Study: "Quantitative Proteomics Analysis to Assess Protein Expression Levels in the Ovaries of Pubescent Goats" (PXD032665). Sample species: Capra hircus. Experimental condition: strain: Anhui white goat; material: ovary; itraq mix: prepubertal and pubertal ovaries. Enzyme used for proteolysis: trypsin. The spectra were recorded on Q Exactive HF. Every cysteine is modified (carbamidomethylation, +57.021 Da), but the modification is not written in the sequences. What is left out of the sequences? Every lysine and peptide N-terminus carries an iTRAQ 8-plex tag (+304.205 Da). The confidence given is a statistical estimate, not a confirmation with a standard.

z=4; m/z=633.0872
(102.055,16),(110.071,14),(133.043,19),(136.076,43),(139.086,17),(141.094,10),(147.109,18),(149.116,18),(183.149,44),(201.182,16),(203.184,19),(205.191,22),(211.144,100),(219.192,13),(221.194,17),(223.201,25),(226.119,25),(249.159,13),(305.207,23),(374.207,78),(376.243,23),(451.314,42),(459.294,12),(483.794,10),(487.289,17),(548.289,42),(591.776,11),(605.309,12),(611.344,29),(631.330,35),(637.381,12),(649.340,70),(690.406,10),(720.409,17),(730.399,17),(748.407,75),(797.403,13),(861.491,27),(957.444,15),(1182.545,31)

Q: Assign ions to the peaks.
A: internal IP = 211.144; b5 = 748.407; b4 = 649.340; internal IP-CO = 183.149; immonium Y = 136.076; b3 = 548.289; y1 = 451.314; b4-H2O = 631.330; y7 = 1182.545; y2 = 611.344; b6 = 861.491; cleaved tag = 305.207; b1 = 376.243; immonium C(cam) = 133.043; internal IPLY = 487.289; a5 = 720.409; b5-H2O = 730.399; immonium E = 102.055; y5 = 957.444; y4 = 797.403; y7^2+ = 591.776

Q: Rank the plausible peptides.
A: AGDTVIPLYIPQCGECK (99%)